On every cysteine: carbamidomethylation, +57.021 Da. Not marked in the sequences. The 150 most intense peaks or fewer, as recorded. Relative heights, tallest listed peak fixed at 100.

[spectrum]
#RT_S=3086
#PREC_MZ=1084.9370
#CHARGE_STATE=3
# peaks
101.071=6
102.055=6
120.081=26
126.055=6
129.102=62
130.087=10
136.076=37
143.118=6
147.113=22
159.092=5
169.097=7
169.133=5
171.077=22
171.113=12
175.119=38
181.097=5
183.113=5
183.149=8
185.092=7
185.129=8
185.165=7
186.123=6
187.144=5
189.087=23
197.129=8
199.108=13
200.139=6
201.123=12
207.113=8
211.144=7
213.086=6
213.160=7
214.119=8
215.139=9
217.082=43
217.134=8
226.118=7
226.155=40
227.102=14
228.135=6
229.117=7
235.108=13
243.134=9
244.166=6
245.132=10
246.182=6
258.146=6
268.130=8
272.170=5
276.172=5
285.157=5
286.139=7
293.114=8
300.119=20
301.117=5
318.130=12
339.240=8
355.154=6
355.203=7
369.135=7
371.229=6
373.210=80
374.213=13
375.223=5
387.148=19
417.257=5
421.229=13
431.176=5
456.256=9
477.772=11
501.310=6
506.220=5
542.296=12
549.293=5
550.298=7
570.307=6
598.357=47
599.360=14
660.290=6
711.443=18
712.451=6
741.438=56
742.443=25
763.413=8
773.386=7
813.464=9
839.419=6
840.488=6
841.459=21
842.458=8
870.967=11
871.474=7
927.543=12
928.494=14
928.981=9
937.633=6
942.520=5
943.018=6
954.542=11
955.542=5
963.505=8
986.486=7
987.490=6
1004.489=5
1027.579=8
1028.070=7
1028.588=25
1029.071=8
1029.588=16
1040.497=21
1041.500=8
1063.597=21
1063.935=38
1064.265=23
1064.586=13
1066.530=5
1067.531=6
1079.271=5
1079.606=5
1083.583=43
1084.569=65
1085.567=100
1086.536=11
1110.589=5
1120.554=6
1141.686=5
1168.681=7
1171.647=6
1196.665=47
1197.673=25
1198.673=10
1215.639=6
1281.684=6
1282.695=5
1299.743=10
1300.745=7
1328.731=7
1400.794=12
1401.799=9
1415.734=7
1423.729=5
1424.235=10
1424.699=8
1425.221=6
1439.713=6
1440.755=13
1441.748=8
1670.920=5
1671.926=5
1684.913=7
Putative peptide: RVAEGTQVLELPFKGDDITM[Oxidation]VLILPKPEK
Estimated probability: 0.99
Mods: oxidation on M20
Calculated mass: 3251.7839 Da
Share of listed intensity explained: 30%
Bonds covered: 14 of 28
Protein: Antithrombin-III (SERPINC1, P01008)
Taxon: Homo sapiens
Observed mass: 3251.789 Da
Order not shown by the fragments: R1-E4, G5-V8, P12-K14, I18-I23, P27-E28
Fragment matches:
y1 147.113
y3 373.210
y4 501.310
y5 598.357
y6 711.443
y15 1684.913
y18^2 1029.071
b4 456.256
b8 841.459
b8^2 421.229
b9 954.542
b9^2 477.772
b10^2 542.296
b11 1196.665
b15^2 813.464
b16^2 870.967
b17^2 928.494
y1-H2O 129.102
y1-NH3 130.087
y2-H2O 258.146
y3-H2O 355.203
b2-NH3^2 120.081
precursor-NH3^3 1079.271
internal-LPK 339.240
imm(Q) 101.071
imm(E) 102.055
y3+i 374.213
y5+i 599.360
y6+i 712.451
b8+i 842.458
b16^2+i 871.474
b9+i 955.542
precursor-NH3^3+i 1079.606
b11+i 1197.673
b11+2i 1198.673

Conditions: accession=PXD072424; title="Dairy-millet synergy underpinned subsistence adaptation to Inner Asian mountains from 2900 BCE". The origin of the sample is Homo sapiens. Sample details: material: dental calculus; extract: EDTA demineralization, FASP tryptic digest. The enzyme used for digestion was trypsin. Measurements were performed with Q Exactive HF as the instrument.